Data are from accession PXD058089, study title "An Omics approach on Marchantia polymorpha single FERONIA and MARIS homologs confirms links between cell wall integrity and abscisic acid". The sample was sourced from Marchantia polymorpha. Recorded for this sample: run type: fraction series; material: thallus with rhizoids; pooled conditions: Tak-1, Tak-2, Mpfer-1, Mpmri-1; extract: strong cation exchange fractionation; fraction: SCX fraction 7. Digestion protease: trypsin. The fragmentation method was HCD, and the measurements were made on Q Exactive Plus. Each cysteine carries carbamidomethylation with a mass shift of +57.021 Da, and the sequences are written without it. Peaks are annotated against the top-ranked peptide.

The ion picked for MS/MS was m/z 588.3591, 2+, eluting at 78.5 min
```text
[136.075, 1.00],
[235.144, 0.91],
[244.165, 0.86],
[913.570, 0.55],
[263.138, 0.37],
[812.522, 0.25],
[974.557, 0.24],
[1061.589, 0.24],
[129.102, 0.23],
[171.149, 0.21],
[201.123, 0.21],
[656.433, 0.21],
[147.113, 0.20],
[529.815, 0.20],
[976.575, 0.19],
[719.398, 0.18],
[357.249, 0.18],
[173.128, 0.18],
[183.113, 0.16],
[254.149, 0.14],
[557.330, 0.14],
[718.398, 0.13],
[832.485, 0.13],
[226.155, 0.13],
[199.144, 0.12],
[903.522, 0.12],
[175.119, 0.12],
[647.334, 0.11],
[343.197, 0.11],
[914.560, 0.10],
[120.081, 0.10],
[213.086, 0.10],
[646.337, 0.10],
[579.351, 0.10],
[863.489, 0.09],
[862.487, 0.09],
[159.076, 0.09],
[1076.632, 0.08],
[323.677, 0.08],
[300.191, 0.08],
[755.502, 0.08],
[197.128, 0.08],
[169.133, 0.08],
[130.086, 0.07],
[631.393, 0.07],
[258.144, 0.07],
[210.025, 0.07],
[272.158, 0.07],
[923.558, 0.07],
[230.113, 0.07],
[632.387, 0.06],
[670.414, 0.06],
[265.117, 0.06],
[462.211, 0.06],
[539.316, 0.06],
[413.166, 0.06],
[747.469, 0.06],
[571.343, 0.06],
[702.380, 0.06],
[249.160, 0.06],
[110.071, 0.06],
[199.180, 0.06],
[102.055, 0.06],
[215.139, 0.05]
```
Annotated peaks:
* 147.113 = y(1) +K
* 244.165 = y(2) +P
* 357.249 = y(3) +L
* 656.433 = y(6) +SLV
* 755.502 = y(7) +V
* 812.522 = y(8) +G
* 913.570 = y(9) +T
* 1076.632 = y(10) +Y
* 263.138 = b(2) +VY
* 129.102 = y(1)-H2O
* 130.086 = y(1)-NH3
* 226.155 = y(2)-H2O
* 529.815 = y(10)-H2O 2+
* 702.380 = b(7)-H2O
* 235.144 = a(2)
* 579.351 = parent-H2O 2+
* 159.076 = int(TG)
* 173.128 = int(SL-CO)
* 183.113 = int(SL-H2O)
* 201.123 = int(SL)
* 258.144 = int(TGV)
* 265.117 = int(YT)
* 300.191 = int(VSL)
* 136.075 = imm Y
Possible sequences: {"VYTGVSLVLPK": 0.90}
Calculated monoisotopic mass: 1174.6962 Da
Precursor mass error: +6.4 ppm
Matched intensity: 61%
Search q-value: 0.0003
Protein match: Maf-like protein (Mp_6g11840, A0AAF6BR17)
Residues: 118-128
Residues the ladder does not order: S6-V8